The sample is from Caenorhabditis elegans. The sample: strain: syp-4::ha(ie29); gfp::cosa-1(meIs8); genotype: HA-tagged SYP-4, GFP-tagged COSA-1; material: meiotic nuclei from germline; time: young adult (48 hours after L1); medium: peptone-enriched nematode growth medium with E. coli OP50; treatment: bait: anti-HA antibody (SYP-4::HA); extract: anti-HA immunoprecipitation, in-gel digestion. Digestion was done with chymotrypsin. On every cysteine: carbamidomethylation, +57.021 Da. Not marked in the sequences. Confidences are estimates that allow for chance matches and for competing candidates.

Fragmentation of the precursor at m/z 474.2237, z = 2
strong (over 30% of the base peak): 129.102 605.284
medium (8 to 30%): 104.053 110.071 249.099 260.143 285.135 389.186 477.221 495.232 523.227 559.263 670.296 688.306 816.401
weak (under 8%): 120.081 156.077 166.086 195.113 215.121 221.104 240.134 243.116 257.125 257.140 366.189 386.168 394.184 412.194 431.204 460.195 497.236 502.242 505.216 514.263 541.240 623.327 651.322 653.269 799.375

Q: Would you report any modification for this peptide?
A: Negative.

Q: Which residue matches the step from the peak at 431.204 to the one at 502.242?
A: The distance between the peaks is 71.038, which fits the residue mass of alanine (A), 71.037.

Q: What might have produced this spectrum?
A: MKEGAQHF, probability 99%

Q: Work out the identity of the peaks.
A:
104.053 → immonium M
110.071 → immonium H
120.081 → immonium F
166.086 → y1
243.116 → b2-NH3
257.125 → GAQ internal
260.143 → b2
285.135 → y2-H2O
386.168 → EGAQ internal
389.186 → b3
394.184 → GAQH internal
431.204 → y3
502.242 → y4
559.263 → y5
670.296 → y6-H2O
688.306 → y6
799.375 → y7-NH3
816.401 → y7